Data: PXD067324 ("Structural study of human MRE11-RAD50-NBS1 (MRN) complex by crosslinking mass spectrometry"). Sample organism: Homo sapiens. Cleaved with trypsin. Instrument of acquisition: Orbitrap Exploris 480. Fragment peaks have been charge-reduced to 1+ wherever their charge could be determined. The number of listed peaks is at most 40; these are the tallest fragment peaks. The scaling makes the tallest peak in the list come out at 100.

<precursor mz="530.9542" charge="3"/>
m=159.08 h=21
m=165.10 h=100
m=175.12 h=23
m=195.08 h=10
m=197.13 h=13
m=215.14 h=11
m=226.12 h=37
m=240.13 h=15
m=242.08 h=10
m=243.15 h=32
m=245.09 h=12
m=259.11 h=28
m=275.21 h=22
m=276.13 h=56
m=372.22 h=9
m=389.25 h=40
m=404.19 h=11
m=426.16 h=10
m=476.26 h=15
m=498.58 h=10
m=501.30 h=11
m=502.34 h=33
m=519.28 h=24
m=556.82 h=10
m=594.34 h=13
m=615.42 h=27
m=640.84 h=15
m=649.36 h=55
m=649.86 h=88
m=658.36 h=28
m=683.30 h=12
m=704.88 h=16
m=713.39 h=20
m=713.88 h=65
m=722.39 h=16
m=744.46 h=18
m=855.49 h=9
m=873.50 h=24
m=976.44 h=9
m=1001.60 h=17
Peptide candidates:
- FQQE[+57.0215]KEELINKK (confidence 0.85)
PTMs: carbamidomethylation on E4
Molecular formula: C70H115N19O23
Calculated mass: 1589.8413 Da
Explained intensity: 57%
Bonds covered: 10 of 11
Protein match: DNA repair protein RAD50 (RAD50, Q92878)
Location: 922-933
Organism: Homo sapiens
Neutral mass: 1589.841 Da
Order taken from the database: none
Explained peaks: 243.15 -> internal NK, 259.11 -> b2-NH3, 275.21 -> y2, 276.13 -> b2, 372.22 -> y3-NH3, 389.25 -> y3, 404.19 -> b3, 501.30 -> y8^2, 502.34 -> y4, 594.34 -> y9^2, 615.42 -> y5, 649.36 -> y10-H2O^2, 649.86 -> y10-NH3^2, 658.36 -> y10^2, 713.39 -> y11-H2O^2, 722.39 -> y11^2, 744.46 -> y6, 855.49 -> y7-H2O, 873.50 -> y7, 976.44 -> b7, 1001.60 -> y8